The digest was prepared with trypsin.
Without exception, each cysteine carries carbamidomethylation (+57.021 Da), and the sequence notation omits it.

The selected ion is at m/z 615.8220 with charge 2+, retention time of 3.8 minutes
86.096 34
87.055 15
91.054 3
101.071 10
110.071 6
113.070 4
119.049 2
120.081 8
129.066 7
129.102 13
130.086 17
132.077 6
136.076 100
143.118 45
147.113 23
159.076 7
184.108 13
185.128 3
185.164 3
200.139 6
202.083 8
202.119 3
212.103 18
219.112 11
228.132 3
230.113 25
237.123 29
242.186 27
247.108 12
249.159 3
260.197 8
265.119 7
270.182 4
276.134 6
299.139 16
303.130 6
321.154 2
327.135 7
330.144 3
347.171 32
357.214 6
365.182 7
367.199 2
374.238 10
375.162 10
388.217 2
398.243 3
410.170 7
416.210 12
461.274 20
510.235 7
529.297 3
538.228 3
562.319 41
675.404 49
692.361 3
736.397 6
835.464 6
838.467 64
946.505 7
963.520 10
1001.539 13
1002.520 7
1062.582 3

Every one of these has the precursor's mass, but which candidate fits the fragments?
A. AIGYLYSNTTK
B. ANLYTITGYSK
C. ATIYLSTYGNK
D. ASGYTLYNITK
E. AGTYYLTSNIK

Candidate E. The number of matched b and y ions is 2 for A, 1 for B, 2 for C, 2 for D and 10 for E.

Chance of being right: 0.99
Annotated peaks:
immonium Y	136.076
y7	838.467
y6	675.404
y5	562.319
immonium L/I	86.096
internal TY-CO	237.123
y2-H2O	242.186
b3	230.113
y1	147.113
y4	461.274
b3-H2O	212.103
y1-NH3	130.086
internal YY-CO	299.139
immonium N	87.055
y8	1001.539
y1-H2O	129.102
internal TY-H2O	247.108
b4-H2O	375.162
a2	101.071
y3	374.238
y2	260.197
internal SN	202.083
b2	129.066
internal TY	265.119
internal YY	327.135
internal GT	159.076
y3-NH3	357.214
internal TSN	303.130
internal NI-CO	200.139
b5-H2O	538.228
internal NI	228.132
a3	202.119